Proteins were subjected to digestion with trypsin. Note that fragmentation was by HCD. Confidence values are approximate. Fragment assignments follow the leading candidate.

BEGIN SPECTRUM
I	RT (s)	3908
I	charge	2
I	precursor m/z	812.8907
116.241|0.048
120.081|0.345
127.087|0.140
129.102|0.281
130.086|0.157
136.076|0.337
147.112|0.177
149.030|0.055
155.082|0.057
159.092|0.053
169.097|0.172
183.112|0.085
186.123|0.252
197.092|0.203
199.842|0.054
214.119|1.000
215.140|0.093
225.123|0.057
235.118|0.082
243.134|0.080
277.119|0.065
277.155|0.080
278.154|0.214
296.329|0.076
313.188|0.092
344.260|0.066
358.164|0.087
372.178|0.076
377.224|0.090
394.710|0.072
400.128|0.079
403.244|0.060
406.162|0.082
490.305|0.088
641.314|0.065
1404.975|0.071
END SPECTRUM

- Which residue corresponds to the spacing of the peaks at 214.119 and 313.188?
  The spacing of 99.069 matches valine (V), whose residue mass is 99.068.

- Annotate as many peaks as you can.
  120.081: Imm-F
129.102: y1-H2O
130.086: y1-NH3
147.112: y1
186.123: a2
197.092: b2-NH3
214.119: b2
215.140: EL-CO internal
225.123: EL-H2O internal
243.134: EL internal
277.119: FE internal
278.154: y2
313.188: b3
372.178: EEL internal
377.224: y3
406.162: FEE internal
490.305: y4

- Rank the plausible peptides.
  VNVEQC[Carbamidomethyl]FEELVMK
Match confidence: 99%

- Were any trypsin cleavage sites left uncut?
  No missed sites.

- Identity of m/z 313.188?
  Peak m/z 313.188 -> b3: the first 3 residues (VNV), charge 1+.

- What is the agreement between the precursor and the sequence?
  Theory gives m/z 812.8891; the error is then +2.0 ppm.